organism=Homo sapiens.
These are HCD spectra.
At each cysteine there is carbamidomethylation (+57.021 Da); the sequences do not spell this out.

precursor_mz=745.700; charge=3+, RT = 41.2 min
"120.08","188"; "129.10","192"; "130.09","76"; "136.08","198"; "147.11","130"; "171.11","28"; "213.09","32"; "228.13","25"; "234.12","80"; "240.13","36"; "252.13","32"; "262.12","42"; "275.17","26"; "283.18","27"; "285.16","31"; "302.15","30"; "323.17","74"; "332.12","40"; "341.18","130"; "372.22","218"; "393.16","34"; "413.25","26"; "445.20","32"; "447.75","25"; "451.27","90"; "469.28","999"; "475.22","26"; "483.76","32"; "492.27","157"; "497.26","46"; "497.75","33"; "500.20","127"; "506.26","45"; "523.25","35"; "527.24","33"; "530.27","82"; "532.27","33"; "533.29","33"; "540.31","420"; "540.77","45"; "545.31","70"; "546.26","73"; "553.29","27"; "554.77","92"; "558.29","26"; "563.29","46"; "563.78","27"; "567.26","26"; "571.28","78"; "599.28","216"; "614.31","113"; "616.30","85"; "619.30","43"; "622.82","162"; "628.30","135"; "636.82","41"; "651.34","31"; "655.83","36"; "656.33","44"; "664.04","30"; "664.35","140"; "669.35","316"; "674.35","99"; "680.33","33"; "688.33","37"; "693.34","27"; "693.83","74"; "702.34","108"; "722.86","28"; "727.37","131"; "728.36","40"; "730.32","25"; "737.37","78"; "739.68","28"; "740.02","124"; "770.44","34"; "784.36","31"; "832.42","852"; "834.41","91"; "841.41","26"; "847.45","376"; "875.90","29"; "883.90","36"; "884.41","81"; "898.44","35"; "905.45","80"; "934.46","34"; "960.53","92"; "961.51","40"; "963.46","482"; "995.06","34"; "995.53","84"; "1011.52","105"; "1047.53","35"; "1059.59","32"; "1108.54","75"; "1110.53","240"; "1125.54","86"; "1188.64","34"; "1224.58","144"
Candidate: [+42.0106]-GDERVKNGLNFMYEAPPGAK
Posterior probability: 99%
Modified residues: acetylation on the N-terminus | Elemental formula: C98H151N27O31S | Theoretical neutral mass: 2234.0790 Da | Matched intensity: 66% | Source protein: Corepressor interacting with RBPJ 1 (CIR1, Q86X95) | Protein positions: 60-79 | Taxon: Homo sapiens | Precursor neutral mass: 2234.078 Da | Residues whose order the peaks leave open: G1-D2, E3-R4, G18-A19
Identified fragments: 120.08 -> immonium F, 129.10 -> y1-18, 130.09 -> y1-17, 136.08 -> immonium Y, 147.11 -> y1, 171.11 -> GL internal, 228.13 -> LN internal, 234.12 -> NF-28 internal, 252.13 -> PPG internal, 262.12 -> NF internal, 275.17 -> y3, 285.16 -> NGL internal, 323.17 -> APPG internal, 372.22 -> y4, 413.25 -> KNGL internal, 469.28 -> y5, 497.26 -> b9-18(2+), 497.75 -> b9-17(2+), 500.20 -> b4, 506.26 -> b9(2+), 540.31 -> y6, 554.77 -> b10-17(2+), 563.29 -> b10(2+), 571.28 -> a5, 599.28 -> b5, 628.30 -> b11-17(2+), 636.82 -> b11(2+), 651.34 -> y7-18, 669.35 -> y7, 674.35 -> y18(3+), 693.34 -> b12-18(2+), 693.83 -> b12-17(2+), 702.34 -> b12(2+), 727.37 -> b6, 740.02 -> prec-17(3+), 832.42 -> y8, 841.41 -> b7, 883.90 -> b15(2+), 898.44 -> b8, 963.46 -> y9, 1011.52 -> b9, 1108.54 -> b10-17, 1110.53 -> y10, 1224.58 -> y11